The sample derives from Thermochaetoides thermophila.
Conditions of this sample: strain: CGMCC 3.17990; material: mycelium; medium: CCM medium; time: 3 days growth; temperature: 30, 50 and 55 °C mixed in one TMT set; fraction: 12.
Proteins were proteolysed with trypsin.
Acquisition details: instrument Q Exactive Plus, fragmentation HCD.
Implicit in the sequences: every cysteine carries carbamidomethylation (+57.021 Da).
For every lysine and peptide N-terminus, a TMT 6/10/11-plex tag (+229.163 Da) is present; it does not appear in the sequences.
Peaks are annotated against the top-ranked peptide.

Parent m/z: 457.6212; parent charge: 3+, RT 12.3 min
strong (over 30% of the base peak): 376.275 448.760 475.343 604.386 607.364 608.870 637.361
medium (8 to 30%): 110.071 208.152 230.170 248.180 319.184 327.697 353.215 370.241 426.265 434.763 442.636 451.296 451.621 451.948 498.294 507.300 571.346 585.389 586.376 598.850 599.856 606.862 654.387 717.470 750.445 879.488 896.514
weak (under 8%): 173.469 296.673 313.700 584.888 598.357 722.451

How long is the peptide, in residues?
Residues: 8.

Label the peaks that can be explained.
376.275 is y1, 475.343 is y2, 604.386 is y3, 717.470 is y4, 654.387 is b4, 327.697 is b4++, 896.514 is b6, 448.760 is b6++, 498.294 is b7++, 586.376 is y3-H2O, 426.265 is b2-NH3, 637.361 is b4-NH3, 319.184 is b4-NH3++, 750.445 is b5-NH3, 879.488 is b6-NH3, 451.621 is precursor-H2O+++, 451.948 is precursor-NH3+++, 230.170 is cleaved tag

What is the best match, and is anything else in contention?
1) RGPNIEVK (very strong)

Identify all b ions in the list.
b4, b6 and b7.